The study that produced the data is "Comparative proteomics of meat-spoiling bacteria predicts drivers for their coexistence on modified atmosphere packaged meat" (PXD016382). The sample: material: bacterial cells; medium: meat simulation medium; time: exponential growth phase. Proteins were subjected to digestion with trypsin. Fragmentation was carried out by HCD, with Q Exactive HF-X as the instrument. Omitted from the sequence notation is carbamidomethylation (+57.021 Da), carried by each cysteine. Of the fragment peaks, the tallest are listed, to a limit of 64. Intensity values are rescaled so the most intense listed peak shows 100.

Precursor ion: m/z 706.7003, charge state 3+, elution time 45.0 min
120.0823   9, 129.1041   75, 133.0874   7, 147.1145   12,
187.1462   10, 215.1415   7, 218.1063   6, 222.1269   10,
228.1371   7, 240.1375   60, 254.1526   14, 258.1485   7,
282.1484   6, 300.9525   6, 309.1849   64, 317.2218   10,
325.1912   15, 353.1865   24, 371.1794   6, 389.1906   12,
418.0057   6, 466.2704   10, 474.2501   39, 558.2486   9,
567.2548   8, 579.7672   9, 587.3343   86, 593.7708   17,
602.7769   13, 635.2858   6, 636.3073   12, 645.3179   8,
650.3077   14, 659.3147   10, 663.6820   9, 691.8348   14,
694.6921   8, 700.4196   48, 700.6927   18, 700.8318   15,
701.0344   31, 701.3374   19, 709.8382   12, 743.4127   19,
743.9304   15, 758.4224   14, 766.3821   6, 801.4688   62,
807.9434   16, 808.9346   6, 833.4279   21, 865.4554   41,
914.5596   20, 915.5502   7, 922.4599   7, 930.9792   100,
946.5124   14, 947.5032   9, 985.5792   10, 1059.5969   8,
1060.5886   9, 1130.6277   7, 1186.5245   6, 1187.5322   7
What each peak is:
474.25: y4
587.33: y5 +L
700.42: y6 +I
801.47: y7 +T
914.56: y8 +L
985.58: y9 +A
743.41: y13 2+
807.94: y14 2+ +E
865.46: y15 2+ +D
930.98: y16 2+ +M
663.68: y17 3+ +K
258.15: b2 +EK
389.19: b3 +M
567.25: b9 2+
602.78: b10 2+ +A
659.31: b11 2+ +L
709.84: b12 2+ +T
766.38: b13 2+ +I
922.46: y16-NH3 2+
240.14: b2-H2O
371.18: b3-H2O
558.25: b9-H2O 2+
1186.52: b10-H2O
593.77: b10-H2O 2+
650.31: b11-H2O 2+
700.83: b12-H2O 2+
701.34: b12-NH3 2+
700.69: p-H2O 3+
701.03: p-NH3 3+
187.15: internal-LT-CO
215.14: internal-LT
228.14: internal-LN
1187.53: b10-H2O M+1
Top hit: EKMDETRNEALTILNNAR (99%)
Theoretical neutral mass: 2117.0535 Da; Mass error: +12.1 ppm; Intensity explained: 63%; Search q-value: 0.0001; Source protein: ATP synthase subunit b (atpF, A0A4R9CM30); Position in protein: 71-88; Observed mass: 2117.079 Da; Residues the ladder does not order: T6-E9, N15-R18